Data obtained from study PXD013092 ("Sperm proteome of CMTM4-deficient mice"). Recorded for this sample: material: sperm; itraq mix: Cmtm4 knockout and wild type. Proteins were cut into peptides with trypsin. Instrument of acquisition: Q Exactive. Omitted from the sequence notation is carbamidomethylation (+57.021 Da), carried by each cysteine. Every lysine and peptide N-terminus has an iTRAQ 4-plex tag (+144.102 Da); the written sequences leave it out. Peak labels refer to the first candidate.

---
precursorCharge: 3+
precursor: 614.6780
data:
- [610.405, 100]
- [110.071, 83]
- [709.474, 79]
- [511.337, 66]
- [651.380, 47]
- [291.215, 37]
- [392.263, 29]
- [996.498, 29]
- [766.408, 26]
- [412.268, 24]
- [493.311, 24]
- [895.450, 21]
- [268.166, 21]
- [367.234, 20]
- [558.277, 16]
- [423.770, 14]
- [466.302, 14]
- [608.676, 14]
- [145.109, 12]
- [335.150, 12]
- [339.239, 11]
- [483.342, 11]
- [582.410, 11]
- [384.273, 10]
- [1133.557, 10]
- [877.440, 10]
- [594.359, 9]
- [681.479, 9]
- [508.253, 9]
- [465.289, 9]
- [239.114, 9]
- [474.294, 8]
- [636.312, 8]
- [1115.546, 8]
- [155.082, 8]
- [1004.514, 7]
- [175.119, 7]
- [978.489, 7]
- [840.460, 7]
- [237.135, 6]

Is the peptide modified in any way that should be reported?
No modification to report.

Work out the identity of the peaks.
291.215	y1 +K
392.263	y2 +T
493.311	y3 +T
594.359	y4 +T
651.380	y5 +G
766.408	y6 +D
895.450	y7 +E
996.498	y8 +T
1133.557	y9 +H
412.268	b3 +PGL
511.337	b4 +V
610.405	b5 +V
709.474	b6 +V
423.770	b7^2 +H
474.294	b8^2 +T
877.440	y7-H2O
978.489	y8-H2O
1115.546	y9-H2O
558.277	y9-H2O^2
465.289	b8-H2O^2
384.273	a3
483.342	a4
582.410	a5
681.479	a6
608.676	parent-H2O^3
237.135	internal VH
239.114	internal HT
110.071	immonium H
145.109	tag ion

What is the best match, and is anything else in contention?
PGLVVVHTEDGTTTK, 99%